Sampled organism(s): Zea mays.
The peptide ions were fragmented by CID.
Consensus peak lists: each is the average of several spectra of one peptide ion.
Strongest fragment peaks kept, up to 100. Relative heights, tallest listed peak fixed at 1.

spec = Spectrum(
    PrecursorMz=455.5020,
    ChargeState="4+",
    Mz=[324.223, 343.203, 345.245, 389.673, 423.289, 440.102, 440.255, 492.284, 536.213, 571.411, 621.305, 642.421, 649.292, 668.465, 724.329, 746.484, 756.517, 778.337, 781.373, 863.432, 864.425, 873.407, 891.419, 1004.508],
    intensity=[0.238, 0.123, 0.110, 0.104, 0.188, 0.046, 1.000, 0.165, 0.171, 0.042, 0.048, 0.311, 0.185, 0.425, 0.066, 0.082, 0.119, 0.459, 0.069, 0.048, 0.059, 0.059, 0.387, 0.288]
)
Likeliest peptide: SSSHHLELIYVIPAPR (confidence 90%)
Elemental formula: C83H131N23O23; Calculated monoisotopic mass: 1817.9788 Da; Explained intensity: 60%; Order not shown by the fragments: S1-H5, Y10-I12, A14-R16
Labelled peaks: y4 440.255 | b7 778.337 | b8 891.419 | b9 1004.508 | b6 649.292 | b5 536.213 | y3 343.203 | b7²⁺ 389.673 | b8-H2O 873.407 | a8 863.432 | a6 621.305